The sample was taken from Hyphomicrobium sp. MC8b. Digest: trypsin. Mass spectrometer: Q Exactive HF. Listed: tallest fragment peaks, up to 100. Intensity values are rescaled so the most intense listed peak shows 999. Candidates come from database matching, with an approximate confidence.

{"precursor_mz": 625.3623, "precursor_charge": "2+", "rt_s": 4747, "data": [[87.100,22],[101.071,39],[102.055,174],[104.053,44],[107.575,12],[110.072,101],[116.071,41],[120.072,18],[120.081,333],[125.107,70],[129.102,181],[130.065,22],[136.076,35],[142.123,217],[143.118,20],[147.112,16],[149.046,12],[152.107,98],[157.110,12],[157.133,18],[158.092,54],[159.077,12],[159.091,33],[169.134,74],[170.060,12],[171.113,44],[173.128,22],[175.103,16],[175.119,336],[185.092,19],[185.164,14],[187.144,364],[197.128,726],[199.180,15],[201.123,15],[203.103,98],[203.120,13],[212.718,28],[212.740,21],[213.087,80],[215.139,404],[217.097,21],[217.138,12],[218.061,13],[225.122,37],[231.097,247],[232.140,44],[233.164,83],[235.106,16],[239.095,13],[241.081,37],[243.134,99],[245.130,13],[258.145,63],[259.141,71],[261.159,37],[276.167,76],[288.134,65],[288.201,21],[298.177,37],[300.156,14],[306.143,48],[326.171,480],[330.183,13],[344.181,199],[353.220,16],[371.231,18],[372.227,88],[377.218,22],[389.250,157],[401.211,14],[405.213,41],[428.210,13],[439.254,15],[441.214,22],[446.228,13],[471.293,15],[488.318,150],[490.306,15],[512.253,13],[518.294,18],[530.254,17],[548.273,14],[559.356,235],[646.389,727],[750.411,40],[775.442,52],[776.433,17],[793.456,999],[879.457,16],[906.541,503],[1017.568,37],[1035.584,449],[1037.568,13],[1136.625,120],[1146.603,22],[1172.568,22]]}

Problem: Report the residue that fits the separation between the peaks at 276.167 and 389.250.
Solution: gap=113.083; residue=leucine or isoleucine (L/I); residue mass=113.084

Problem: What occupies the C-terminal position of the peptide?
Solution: Arginine, i.e. R.

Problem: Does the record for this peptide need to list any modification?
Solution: No, there is none to report.

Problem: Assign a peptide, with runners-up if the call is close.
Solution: LTELFSAVLTR
Confidence: 99%

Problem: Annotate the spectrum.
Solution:
102.055  Imm-E
120.081  Imm-F
157.110  y1-18
158.092  y1-17
159.077  int SA
175.119  y1
187.144  a2
197.128  b2-18
203.103  int TE-28
213.087  int TE-18
215.139  b2
217.097  int FS-18
225.122  int EL-18
231.097  int TE
233.164  int LF-28
235.106  int FS
243.134  int EL
259.141  y2-17
261.159  int LF
276.167  y2
288.134  int FSA-18
306.143  int FSA
326.171  b3-18
344.181  b3
372.227  y3-17
389.250  y3
405.213  int FSAV
439.254  b4-18
471.293  y4-17
488.318  y4
518.294  y9^2
559.356  y5
646.389  y6
775.442  y7-18
776.433  y7-17
793.456  y7
906.541  y8
1017.568  y9-18
1035.584  y9
1136.625  y10
Probably co-isolated: IGSIEDLIAYR (2+), giving b2 171.113, b3 258.145, b4 371.231, y6 750.411, y7 879.457